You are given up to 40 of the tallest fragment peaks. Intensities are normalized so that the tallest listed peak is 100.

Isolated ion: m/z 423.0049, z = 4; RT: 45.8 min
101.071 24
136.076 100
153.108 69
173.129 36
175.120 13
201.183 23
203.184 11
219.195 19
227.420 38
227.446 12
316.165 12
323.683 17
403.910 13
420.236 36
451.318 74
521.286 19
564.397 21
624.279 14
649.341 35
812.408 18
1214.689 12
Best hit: (itraq8)-DTQYLSLIK(itraq8) (near certain)
Elemental formula: C63[13C]14H129N17[15N]2O22
Mass error: -3.8 ppm
Intensity explained: 53%
Backbone bonds with an ion: 6 of 8
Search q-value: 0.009
Neutral mass: 1687.990 Da
Order not shown by the fragments: L5-L7
Peak annotations: imm(Y) (136.076) | y1 (451.318) | b1 (420.236) | b3 (649.341) | imm(Q) (101.071) | y2 (564.397) | b2 (521.286) | b4 (812.408)

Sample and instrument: Origin (species): Capra hircus. The protease here was trypsin. Measured on Q Exactive HF.